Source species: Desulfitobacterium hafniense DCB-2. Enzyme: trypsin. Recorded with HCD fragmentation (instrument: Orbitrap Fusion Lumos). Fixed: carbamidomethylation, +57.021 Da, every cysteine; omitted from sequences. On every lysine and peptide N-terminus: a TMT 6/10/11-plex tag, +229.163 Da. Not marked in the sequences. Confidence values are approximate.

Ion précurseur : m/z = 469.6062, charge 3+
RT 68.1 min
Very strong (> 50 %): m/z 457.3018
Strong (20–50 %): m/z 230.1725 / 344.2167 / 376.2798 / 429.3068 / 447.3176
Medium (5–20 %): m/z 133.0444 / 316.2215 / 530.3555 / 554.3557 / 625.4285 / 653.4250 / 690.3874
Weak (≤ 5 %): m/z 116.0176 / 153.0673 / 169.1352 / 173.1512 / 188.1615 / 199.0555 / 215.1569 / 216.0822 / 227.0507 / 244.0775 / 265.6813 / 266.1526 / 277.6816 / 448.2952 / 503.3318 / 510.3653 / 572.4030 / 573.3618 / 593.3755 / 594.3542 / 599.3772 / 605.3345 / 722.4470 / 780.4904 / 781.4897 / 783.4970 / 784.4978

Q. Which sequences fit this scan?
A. NIPVCM[Oxidation]AK (0.99)

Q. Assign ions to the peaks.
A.
- y1, 376.2798
- y2, 447.3176
- y3, 594.3542
- b1, 344.2167
- b2, 457.3018
- b3, 554.3557
- b4, 653.4250
- y3-CH4SO, 530.3555
- y4-CH4SO, 690.3874
- a1, 316.2215
- a2, 429.3068
- a4, 625.4285
- immonium C(cam), 133.0444
- intact tag, 230.1725

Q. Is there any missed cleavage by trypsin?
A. Missed sites: 0.

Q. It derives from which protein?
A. Formate--tetrahydrofolate ligase 2 (fhs2, Q24ZZ8), residues 483 to 490.